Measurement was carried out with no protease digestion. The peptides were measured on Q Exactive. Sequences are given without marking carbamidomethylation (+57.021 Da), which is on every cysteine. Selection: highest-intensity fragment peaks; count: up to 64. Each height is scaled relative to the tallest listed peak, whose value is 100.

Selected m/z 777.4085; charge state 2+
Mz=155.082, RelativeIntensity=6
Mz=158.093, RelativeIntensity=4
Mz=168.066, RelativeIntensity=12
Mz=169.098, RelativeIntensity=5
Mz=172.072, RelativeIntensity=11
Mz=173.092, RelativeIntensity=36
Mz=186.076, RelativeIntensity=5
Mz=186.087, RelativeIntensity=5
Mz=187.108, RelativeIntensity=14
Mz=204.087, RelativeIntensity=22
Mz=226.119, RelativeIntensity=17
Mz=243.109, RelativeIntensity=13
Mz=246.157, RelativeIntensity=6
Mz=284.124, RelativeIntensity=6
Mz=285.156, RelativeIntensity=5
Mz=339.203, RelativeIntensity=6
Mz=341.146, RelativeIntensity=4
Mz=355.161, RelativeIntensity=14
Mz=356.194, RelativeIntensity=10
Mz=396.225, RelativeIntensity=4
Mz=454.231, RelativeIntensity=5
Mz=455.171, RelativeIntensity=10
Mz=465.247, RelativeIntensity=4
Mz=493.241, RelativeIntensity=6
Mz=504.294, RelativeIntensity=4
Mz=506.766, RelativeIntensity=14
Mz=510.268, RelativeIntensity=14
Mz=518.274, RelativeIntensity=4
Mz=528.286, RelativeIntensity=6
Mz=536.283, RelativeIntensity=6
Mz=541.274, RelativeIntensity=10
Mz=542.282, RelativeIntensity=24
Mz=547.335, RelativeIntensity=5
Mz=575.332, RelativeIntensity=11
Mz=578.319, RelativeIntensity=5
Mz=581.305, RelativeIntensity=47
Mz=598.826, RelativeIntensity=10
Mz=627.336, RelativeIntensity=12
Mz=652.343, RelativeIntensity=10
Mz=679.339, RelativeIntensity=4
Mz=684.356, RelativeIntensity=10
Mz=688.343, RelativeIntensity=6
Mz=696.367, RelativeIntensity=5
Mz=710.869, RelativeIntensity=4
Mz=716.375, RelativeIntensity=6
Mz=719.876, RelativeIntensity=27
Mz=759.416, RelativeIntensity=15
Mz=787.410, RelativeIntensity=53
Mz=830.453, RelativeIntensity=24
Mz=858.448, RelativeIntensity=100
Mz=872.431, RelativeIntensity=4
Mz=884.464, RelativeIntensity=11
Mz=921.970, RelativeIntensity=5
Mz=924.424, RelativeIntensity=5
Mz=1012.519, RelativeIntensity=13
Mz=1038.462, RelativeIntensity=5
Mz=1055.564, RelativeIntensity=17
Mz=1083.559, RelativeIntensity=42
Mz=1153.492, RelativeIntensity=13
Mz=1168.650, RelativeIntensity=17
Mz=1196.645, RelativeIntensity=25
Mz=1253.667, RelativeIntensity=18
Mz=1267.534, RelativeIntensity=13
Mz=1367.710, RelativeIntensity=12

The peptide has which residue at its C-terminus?
P = proline.

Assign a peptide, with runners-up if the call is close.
{"APDTRFVAPGALGNAP": 0.99}

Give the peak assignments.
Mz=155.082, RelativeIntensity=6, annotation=int PG
Mz=158.093, RelativeIntensity=4, annotation=int NA-CO
Mz=168.066, RelativeIntensity=12, annotation=?
Mz=169.098, RelativeIntensity=5, annotation=b2
Mz=172.072, RelativeIntensity=11, annotation=int GN
Mz=173.092, RelativeIntensity=36, annotation=?
Mz=186.076, RelativeIntensity=5, annotation=?
Mz=186.087, RelativeIntensity=5, annotation=int NA
Mz=187.108, RelativeIntensity=14, annotation=y2
Mz=204.087, RelativeIntensity=22, annotation=?
Mz=226.119, RelativeIntensity=17, annotation=int APG
Mz=243.109, RelativeIntensity=13, annotation=int GNA
Mz=246.157, RelativeIntensity=6, annotation=?
Mz=284.124, RelativeIntensity=6, annotation=b3
Mz=285.156, RelativeIntensity=5, annotation=int LGN
Mz=339.203, RelativeIntensity=6, annotation=int PGAL
Mz=341.146, RelativeIntensity=4, annotation=y4-NH3
Mz=355.161, RelativeIntensity=14, annotation=?
Mz=356.194, RelativeIntensity=10, annotation=int ALGN
Mz=396.225, RelativeIntensity=4, annotation=int PGALG
Mz=454.231, RelativeIntensity=5, annotation=y5-NH3
Mz=455.171, RelativeIntensity=10, annotation=?
Mz=465.247, RelativeIntensity=4, annotation=?
Mz=493.241, RelativeIntensity=6, annotation=?
Mz=504.294, RelativeIntensity=4, annotation=int TRFV
Mz=506.766, RelativeIntensity=14, annotation=b10 2+
Mz=510.268, RelativeIntensity=14, annotation=int PGALGN
Mz=518.274, RelativeIntensity=4, annotation=?
Mz=528.286, RelativeIntensity=6, annotation=?
Mz=536.283, RelativeIntensity=6, annotation=?
Mz=541.274, RelativeIntensity=10, annotation=b5
Mz=542.282, RelativeIntensity=24, annotation=b11 2+
Mz=547.335, RelativeIntensity=5, annotation=?
Mz=575.332, RelativeIntensity=11, annotation=?
Mz=578.319, RelativeIntensity=5, annotation=?
Mz=581.305, RelativeIntensity=47, annotation=?
Mz=598.826, RelativeIntensity=10, annotation=b12 2+
Mz=627.336, RelativeIntensity=12, annotation=b13 2+
Mz=652.343, RelativeIntensity=10, annotation=?
Mz=679.339, RelativeIntensity=4, annotation=y8-NH3
Mz=684.356, RelativeIntensity=10, annotation=b14 2+
Mz=688.343, RelativeIntensity=6, annotation=b6
Mz=696.367, RelativeIntensity=5, annotation=y8
Mz=710.869, RelativeIntensity=4, annotation=b15-H2O 2+
Mz=716.375, RelativeIntensity=6, annotation=int PDTRFV
Mz=719.876, RelativeIntensity=27, annotation=b15 2+
Mz=759.416, RelativeIntensity=15, annotation=a7
Mz=787.410, RelativeIntensity=53, annotation=b7
Mz=830.453, RelativeIntensity=24, annotation=a8
Mz=858.448, RelativeIntensity=100, annotation=b8
Mz=872.431, RelativeIntensity=4, annotation=?
Mz=884.464, RelativeIntensity=11, annotation=?
Mz=921.970, RelativeIntensity=5, annotation=?
Mz=924.424, RelativeIntensity=5, annotation=?
Mz=1012.519, RelativeIntensity=13, annotation=b10
Mz=1038.462, RelativeIntensity=5, annotation=?
Mz=1055.564, RelativeIntensity=17, annotation=a11
Mz=1083.559, RelativeIntensity=42, annotation=b11
Mz=1153.492, RelativeIntensity=13, annotation=?
Mz=1168.650, RelativeIntensity=17, annotation=a12
Mz=1196.645, RelativeIntensity=25, annotation=b12
Mz=1253.667, RelativeIntensity=18, annotation=b13
Mz=1267.534, RelativeIntensity=13, annotation=?
Mz=1367.710, RelativeIntensity=12, annotation=b14

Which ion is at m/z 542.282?
m/z 542.282, ion b11 2+, the first 11 residues (APDTRFVAPGA), charge 2+.